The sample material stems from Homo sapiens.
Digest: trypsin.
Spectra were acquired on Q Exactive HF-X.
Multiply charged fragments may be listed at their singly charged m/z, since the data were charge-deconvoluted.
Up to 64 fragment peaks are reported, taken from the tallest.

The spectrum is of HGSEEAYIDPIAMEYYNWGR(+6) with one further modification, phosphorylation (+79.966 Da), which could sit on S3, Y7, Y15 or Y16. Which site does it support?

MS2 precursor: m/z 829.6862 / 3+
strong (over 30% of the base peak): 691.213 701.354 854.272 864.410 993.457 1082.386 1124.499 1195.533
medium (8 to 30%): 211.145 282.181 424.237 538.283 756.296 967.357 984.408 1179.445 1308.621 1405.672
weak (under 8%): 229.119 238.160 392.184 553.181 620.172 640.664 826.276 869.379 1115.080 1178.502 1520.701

Position of the modification: S3. Written out: HGS(ph)EEAYIDPIAMEYYNWGR(+6). Checked against b5 at 620.172 and b6 at 691.213: S3 fits, no fit for Y7. S3 fits y6 at 864.410, b9 at 1082.386 and y9 at 1195.533; the alternative, Y15, fails to. Ion(s) y6 at 864.410, b9 at 1082.386 and y9 at 1195.533: match for S3, no match for Y16.

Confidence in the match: 99%
Peak identities:
238.16 y2
424.24 y3
538.28 y4
701.35 y5
864.41 y6
993.46 y7
1124.50 y8
1195.53 y9
1308.62 y10
1405.67 y11
1520.70 y12
620.17 b5
691.21 b6
854.27 b7
967.36 b8
1082.39 b9
1179.45 b10
1178.50 y9-NH3
756.30 b7-H3PO4
869.38 b8-H3PO4
984.41 b9-H3PO4
826.28 a7
211.15 int(PI)
229.12 int(ID)
282.18 int(PIA)
392.18 int(YID)